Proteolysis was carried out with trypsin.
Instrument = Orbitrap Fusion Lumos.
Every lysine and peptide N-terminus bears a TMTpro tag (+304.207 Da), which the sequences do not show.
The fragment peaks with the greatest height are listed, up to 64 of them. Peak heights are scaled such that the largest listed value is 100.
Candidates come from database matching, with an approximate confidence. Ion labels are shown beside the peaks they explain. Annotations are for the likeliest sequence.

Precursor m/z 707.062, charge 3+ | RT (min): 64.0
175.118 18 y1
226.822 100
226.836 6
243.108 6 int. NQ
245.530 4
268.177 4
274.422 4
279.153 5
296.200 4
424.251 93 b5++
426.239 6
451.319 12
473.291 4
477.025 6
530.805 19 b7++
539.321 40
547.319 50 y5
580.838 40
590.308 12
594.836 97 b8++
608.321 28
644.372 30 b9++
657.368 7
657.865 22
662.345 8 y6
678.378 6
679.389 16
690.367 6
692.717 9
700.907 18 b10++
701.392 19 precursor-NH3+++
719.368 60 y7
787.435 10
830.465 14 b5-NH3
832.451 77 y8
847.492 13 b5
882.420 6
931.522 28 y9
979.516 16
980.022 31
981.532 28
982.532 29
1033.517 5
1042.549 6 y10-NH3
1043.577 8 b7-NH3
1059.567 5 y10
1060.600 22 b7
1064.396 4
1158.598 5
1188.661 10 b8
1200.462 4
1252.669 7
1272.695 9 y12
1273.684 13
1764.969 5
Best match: RGTLDVNQVIGDTTAVR
Posterior probability: 99%
Bond coverage: 8 of 16; Stretches of unproven order: R1-D5, V6-N7, T13-V16